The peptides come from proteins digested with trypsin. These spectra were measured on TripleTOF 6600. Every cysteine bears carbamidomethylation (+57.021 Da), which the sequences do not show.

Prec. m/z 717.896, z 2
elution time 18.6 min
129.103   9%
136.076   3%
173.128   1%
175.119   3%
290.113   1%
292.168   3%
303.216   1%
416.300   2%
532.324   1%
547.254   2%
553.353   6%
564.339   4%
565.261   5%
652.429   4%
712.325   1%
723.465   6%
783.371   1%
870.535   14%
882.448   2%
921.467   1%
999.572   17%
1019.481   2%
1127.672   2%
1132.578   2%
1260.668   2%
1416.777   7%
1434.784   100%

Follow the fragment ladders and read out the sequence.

Charge 2+ and m/z 717.896 put the neutral mass of the precursor at 1433.777 Da.

From a start of water plus a proton (19.018), the y ions read from the C-terminal end:
y1 175.119: +156.101 = R
y2 303.216: +128.097 = K
y3 416.300: +113.084 = L/I
y4 553.353: +137.053 = H
y5 652.429: +99.076 = V
y6 723.465: +71.036 = A
y7 870.535: +147.070 = F
y8 999.572: +129.037 = E
y9 1127.672: +128.100 = K
MH+ - last y ion: 307.11 = a gap, perhaps C(+57.02) + F

Here is the b series, read from the N-terminus and starting from a proton (1.007):
b ion 565.261: +564.254 = an unread stretch
b ion 712.325: +147.064 = F
b ion 783.371: +71.046 = A
b ion 882.448: +99.077 = V
b ion 1132.578: +250.130 = a gap, perhaps H + L/I
b ion 1260.668: +128.090 = K
How far from the last b ion to MH+ minus water? 156.11 = R

Sequence with mass gaps: [307.11]KEFAVHLKR. Each L may be isoleucine.

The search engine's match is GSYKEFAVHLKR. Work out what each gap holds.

Gap 307.11 -> GSY (307.117)
Whole peptide: calculated 1433.778 Da, measured 1433.777.

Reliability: secure
Identified fragments: [(175.119, "y1"), (303.216, "y2"), (416.300, "y3"), (553.353, "y4"), (652.429, "y5"), (723.465, "y6"), (870.535, "y7"), (999.572, "y8"), (1127.672, "y9"), (564.339, "y9++"), (565.261, "b5"), (712.325, "b6"), (783.371, "b7"), (882.448, "b8"), (1019.481, "b9"), (1132.578, "b10"), (1260.668, "b11"), (290.113, "b3-H2O"), (547.254, "b5-H2O"), (1434.784, "precursor"), (136.076, "imm(Y)")]